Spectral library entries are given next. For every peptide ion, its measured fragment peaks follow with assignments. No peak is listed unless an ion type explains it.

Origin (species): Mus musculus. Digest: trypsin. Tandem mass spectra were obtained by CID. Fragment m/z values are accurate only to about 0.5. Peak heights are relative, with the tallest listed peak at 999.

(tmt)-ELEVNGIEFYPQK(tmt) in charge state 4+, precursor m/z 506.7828
(301.23,999) [y3²⁺ or b3²⁺]
(376.25,247) [y1]
(492.65,345) [b7²⁺]
(520.91,631) [y6²⁺]
(577.32,107) [y7²⁺]
(601.23,252) [y3 or b3]
(605.81,173) [y8²⁺]
(630.83,148) [b9²⁺]
(662.90,176) [y9²⁺]
(700.21,67) [b4]
(703.37,801) [b10-H2O²⁺ or y10-H2O²⁺]
(712.39,203) [y10²⁺ or b10²⁺]
Confidence: 99%

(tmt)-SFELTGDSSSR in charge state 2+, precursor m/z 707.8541
(317.04,49) [b1]
(418.08,75) [y4-H2O]
(418.91,28) [y4-H2O 13C]
(436.06,999) [y4 or a2]
(464.10,49) [b2]
(593.15,293) [b3]
(608.09,44) [y6]
(699.16,695) [precursor-H2O²⁺]
(822.16,158) [y8]
(864.33,39) [b6]
(979.20,342) [b7]
Confidence: 99%